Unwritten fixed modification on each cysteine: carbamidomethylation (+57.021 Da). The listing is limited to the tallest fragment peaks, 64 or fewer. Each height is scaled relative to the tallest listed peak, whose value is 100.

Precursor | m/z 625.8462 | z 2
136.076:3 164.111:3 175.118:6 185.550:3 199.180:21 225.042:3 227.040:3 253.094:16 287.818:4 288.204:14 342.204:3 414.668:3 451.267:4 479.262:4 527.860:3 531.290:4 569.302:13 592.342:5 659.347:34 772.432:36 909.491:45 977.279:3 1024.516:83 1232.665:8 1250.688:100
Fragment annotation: 175.118 is y1 | 288.204 is y2 | 531.290 is y4 | 659.347 is y5 | 772.432 is y6 | 909.491 is y7 | 1024.516 is y8 | 569.302 is y9^2 | 342.204 is b3 | 479.262 is b4 | 592.342 is b5 | 199.180 is a2 | 451.267 is a4 | 1250.688 is precursor | 253.094 is int DH
Rank 1: LIDHLQNELR
Certainty: almost certain, 99%
Formula: C54H91N17O17
Calculated monoisotopic mass: 1249.6779 Da
Matched intensity: 91%
Cleavages seen: 8 of 9
Protein match: Huntington interacting protein related 1 isoform X1 (LOC113501983, A0A7E5WEL9)
Taxon: Trichoplusia ni
Neutral mass: 1249.678 Da

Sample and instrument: The study covers Spodoptera frugiperda and Trichoplusia ni. Conditions of this sample: strain: High Five; material: cells; extract: tryptic peptides, high pH reversed-phase prefractionated; method: MaxQuant Andromeda peak list, HCD FTMS. The protease used was trypsin. The peak lists were processed by MaxQuant, which moves fragments of known charge to their 1+ m/z.